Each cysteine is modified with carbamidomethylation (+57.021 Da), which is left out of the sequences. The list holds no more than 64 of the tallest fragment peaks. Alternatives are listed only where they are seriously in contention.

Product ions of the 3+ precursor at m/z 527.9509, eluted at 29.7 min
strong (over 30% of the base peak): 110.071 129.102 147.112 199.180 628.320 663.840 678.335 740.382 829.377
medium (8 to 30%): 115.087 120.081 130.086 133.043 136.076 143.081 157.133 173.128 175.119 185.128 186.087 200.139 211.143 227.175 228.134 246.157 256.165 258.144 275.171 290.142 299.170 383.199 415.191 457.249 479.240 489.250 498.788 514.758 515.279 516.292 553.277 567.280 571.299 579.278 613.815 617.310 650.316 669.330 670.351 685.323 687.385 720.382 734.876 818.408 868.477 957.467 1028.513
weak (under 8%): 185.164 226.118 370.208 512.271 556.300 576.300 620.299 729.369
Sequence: AALANLAKPNENEAR, probability 0.99
Chemical formula: C66H112N22O23
Calculated monoisotopic mass: 1580.8271 Da
Error: +2.4 ppm
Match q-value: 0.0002
Protein match: DNA topoisomerase (100117184, A0A7M7G757)
Location: 160-174
Organism: Nasonia vitripennis
Neutral mass: 1580.831 Da
Matched peaks: a2 115.087 | b2 143.081 | y1 175.119 | y2 246.157 | b3 256.165 | internal LAN 299.170 | internal ALAN 370.208 | y7++ 415.191 | y8++ 479.240 | y9++ 514.758 | y10++ 571.299 | y11++ 628.320 | y12++ 663.840 | y13++ 720.382 | y7 829.377 | y8 957.467 | y9 1028.513

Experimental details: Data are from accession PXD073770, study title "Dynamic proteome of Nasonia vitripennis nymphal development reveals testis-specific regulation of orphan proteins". The origin of the sample is Nasonia vitripennis. Proteolysis: trypsin. Instrument = Q Exactive HF.